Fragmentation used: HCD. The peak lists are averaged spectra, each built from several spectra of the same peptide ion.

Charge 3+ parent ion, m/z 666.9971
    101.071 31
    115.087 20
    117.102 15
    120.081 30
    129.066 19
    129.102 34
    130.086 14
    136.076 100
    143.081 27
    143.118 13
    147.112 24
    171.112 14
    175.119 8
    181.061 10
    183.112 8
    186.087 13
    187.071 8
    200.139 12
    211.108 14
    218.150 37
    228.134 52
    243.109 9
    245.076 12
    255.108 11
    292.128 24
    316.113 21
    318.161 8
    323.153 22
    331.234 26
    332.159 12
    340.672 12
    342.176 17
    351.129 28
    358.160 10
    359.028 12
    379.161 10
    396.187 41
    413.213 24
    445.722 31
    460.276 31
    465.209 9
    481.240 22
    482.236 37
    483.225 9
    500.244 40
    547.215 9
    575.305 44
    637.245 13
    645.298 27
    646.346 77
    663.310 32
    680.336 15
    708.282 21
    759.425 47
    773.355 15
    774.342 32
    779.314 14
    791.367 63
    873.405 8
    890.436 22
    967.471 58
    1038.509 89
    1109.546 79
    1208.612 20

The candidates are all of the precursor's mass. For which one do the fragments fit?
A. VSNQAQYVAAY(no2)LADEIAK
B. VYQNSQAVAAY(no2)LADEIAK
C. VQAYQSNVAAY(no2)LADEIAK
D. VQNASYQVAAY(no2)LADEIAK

Option D: VQNASYQVAAY(no2)LADEIAK. Tally of matched b and y ions: 14 for A, 13 for B, 14 for C and 18 for D.

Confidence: very strong
Matched peaks:
m/z 101.071: immonium Q
m/z 115.087: internal-AA-28
m/z 129.102: y1-18
m/z 130.086: y1-17
m/z 136.076: immonium Y
m/z 143.081: internal-AA
m/z 143.118: internal-VA-28
m/z 147.112: y1
m/z 171.112: internal-VA
m/z 186.087: internal-NA
m/z 187.071: internal-AD
m/z 200.139: a2
m/z 211.108: b2-17
m/z 218.150: y2
m/z 228.134: b2
m/z 243.109: internal-QN
m/z 245.076: internal-DE
m/z 292.128: internal-YQ
m/z 316.113: internal-ADE
m/z 331.234: y3
m/z 342.176: b3
m/z 351.129: internal-AAY(no2)
m/z 358.160: internal-DEI
m/z 379.161: internal-SYQ
m/z 396.187: b4-17
m/z 413.213: b4
m/z 460.276: y4
m/z 482.236: b5-18
m/z 500.244: b5
m/z 575.305: y5
m/z 645.298: b6-18
m/z 646.346: y6
m/z 663.310: b6
m/z 759.425: y7
m/z 773.355: b7-18
m/z 774.342: b7-17
m/z 791.367: b7
m/z 873.405: b8-17
m/z 890.436: b8
m/z 967.471: y8
m/z 1038.509: y9
m/z 1109.546: y10
m/z 1208.612: y11